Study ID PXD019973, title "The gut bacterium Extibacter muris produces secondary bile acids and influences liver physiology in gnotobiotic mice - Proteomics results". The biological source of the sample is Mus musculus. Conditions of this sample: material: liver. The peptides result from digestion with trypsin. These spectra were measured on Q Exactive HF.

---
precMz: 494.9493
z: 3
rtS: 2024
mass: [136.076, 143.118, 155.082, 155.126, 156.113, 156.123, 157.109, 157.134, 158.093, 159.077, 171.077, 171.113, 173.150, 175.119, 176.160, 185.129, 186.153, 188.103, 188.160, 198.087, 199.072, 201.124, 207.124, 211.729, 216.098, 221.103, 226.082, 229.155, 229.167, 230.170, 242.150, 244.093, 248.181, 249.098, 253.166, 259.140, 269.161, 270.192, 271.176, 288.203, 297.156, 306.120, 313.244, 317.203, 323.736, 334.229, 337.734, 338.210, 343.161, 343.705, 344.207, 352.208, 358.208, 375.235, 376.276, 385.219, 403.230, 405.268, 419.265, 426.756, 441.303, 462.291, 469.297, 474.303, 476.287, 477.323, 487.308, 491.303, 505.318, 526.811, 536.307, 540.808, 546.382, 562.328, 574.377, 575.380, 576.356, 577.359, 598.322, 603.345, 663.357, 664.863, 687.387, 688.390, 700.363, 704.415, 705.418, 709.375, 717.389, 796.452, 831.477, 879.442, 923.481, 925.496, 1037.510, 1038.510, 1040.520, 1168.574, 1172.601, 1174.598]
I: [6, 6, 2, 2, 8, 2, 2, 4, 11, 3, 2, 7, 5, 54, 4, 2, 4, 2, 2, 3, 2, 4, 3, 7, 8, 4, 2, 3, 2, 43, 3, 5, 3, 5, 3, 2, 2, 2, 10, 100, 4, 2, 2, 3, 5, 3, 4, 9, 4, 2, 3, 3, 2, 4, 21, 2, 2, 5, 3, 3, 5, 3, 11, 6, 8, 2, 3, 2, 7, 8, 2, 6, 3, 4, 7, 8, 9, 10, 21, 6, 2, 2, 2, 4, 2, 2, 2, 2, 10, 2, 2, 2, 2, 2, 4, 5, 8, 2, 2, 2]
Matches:
  [TMT6plex]-SK[TMT6plex]YNEDIR 99%
Monoisotopic mass: 1481.8244 Da
Intensity explained: 45%
Bond coverage: 7 of 7
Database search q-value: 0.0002
Protein match: Mitochondrial fission 1 protein (Fis1, Q9CQ92)
Location: 45-52
Order taken from the database: none
Annotation: 136.076: immonium Y | 157.109: y1-H2O+ | 158.093: y1-NH3+ | 175.119: y1+ | 230.170: whole tag | 270.192: y2-H2O+ | 271.176: y2-NH3+ | 288.203: y2+ | 317.203: b1+ | 337.734: b2++ | 385.219: y3-H2O+ | 403.230: y3+ | 419.265: b3++ | 476.287: b4++ | 540.808: b5++ | 598.322: b6++